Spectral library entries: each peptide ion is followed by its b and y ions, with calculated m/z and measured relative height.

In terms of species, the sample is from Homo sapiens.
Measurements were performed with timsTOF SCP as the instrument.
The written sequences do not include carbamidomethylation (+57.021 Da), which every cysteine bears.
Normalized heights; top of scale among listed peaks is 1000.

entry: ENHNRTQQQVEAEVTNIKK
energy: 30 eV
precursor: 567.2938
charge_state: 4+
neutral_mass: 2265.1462
mz: [275.208, 302.195, 388.292, 451.769, 495.195, 502.335, 504.734, 565.824, 568.763, 603.382, 618.297, 629.854, 651.296, 682.819, 702.451, 718.337, 752.343, 782.859, 831.493, 832.393, 880.402, 902.531, 1008.461, 1031.573]
relInt: [329, 27, 282, 27, 211, 267, 475, 531, 1000, 626, 306, 252, 214, 442, 590, 472, 332, 501, 205, 231, 246, 279, 62, 92]
ann: ["y2", "y5^2+", "y3", "y8^2+", "b4", "y4", "b8^2+", "y10^2+", "b9^2+", "y5", "b10^2+", "y11^2+", "b5", "b11^2+", "y6", "b12^2+", "b6", "b13^2+", "y7", "b14^2+", "b7", "y8", "b8", "y9"]

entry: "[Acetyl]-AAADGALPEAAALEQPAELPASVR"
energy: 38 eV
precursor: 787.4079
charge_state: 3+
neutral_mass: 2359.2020
mz: [256.129, 371.156, 428.178, 432.257, 499.215, 529.309, 612.299, 771.436, 874.963, 931.505, 939.526]
relInt: [817, 339, 919, 414, 1000, 355, 365, 521, 941, 521, 59]
ann: ["b3", "b4", "b5", "y4", "b6", "y5", "b7", "y7", "y17^2+", "y18^2+", "y9"]

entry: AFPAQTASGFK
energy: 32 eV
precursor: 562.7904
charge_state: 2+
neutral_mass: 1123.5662
mz: [351.203, 509.272, 610.320, 738.378, 809.415, 831.400, 906.468]
relInt: [755, 786, 1000, 867, 704, 521, 582]
ann: ["y3", "y5", "y6", "y7", "y8", "b9", "y9"]